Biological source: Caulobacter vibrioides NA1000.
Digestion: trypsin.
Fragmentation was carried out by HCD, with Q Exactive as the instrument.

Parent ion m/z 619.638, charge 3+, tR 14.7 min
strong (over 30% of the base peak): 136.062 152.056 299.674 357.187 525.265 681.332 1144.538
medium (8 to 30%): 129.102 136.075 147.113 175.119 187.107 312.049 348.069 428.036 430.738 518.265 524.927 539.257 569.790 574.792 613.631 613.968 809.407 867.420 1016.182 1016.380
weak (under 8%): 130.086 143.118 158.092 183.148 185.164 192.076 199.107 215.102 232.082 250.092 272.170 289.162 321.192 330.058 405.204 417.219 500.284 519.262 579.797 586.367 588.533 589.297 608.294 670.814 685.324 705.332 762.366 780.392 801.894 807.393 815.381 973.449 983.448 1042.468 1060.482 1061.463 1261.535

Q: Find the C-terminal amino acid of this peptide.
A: The residue is arginine (R).

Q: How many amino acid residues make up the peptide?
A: The peptide is 16 residues long.

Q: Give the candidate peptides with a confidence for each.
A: ARVRDDYNSVYTQGGR (99%)

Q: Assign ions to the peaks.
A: 357.19 b6++; 299.67 b5++; 681.33 y6; 1144.54 y10; 518.27 y5; 175.12 y1; 136.08 Y immonium; 613.97 precursor-NH3+++; 613.63 precursor-H2O+++; 539.26 b9++; 867.42 y8; 780.39 y7; 973.45 b8-NH3; 815.38 y14++; 1060.48 b9-NH3; 289.16 y3; 158.09 y1-NH3; 417.22 y4

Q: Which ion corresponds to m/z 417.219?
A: That peak, m/z 417.219, is y4: the last 4 residues (QGGR), charge 1+.

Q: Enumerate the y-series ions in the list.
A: y1, y3, y4, y5, y6, y7, y8, y10 and y14.

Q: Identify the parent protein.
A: TonB-dependent receptor (CCNA_03227, A0A0H3CB54), residues 250 to 265.

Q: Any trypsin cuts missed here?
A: Yes, 2; the enzyme did not cut after R2 and R4.